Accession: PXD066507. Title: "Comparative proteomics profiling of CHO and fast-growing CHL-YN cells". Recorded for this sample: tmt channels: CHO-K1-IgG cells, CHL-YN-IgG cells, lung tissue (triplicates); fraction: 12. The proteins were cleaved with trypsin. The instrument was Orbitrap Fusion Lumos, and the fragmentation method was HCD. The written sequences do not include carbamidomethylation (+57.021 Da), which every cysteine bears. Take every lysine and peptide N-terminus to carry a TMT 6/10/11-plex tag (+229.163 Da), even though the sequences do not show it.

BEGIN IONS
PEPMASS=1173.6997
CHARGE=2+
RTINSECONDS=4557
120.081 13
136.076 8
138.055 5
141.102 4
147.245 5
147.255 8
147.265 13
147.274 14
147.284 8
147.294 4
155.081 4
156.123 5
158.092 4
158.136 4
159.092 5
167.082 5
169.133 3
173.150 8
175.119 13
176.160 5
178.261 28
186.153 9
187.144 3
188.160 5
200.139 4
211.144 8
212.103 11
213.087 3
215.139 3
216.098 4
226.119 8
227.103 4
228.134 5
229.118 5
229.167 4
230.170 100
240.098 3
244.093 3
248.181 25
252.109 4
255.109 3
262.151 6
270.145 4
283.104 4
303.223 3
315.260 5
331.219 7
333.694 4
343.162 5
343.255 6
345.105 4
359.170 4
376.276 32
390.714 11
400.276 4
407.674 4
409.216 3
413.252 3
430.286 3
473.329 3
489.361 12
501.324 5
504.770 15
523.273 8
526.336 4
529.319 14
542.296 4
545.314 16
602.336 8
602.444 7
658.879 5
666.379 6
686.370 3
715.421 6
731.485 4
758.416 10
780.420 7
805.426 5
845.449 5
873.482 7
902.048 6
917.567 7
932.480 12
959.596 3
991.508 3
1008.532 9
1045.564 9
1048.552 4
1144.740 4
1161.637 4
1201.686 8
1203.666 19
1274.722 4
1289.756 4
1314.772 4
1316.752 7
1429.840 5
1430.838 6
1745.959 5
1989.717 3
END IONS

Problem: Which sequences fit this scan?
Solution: TVDGKEDLIWEILK
ID confidence: near certain

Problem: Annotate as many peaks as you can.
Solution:
mz,ion
159.092,Imm-W
230.170,intact tag
303.223,a(1)
331.219,b(1)
376.276,y(1)
430.286,b(2)
489.361,y(2)
545.314,b(3)
602.336,b(4)
602.444,y(3)
658.879,b(8)^2
715.421,b(9)^2
731.485,y(4)
917.567,y(5)
959.596,b(5)
1203.666,b(7)
1316.752,b(8)
1429.840,b(9)
1430.838,b(9) iso1

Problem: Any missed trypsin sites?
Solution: It contains 1, located after K5.

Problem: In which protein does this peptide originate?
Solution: Serotransferrin (I79_003225, G3GZG6), residues 834 to 847; it is shared, with other genes numbering 3.

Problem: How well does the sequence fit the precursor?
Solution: That is an error of +1.4 ppm, since the calculated m/z is 1173.6980.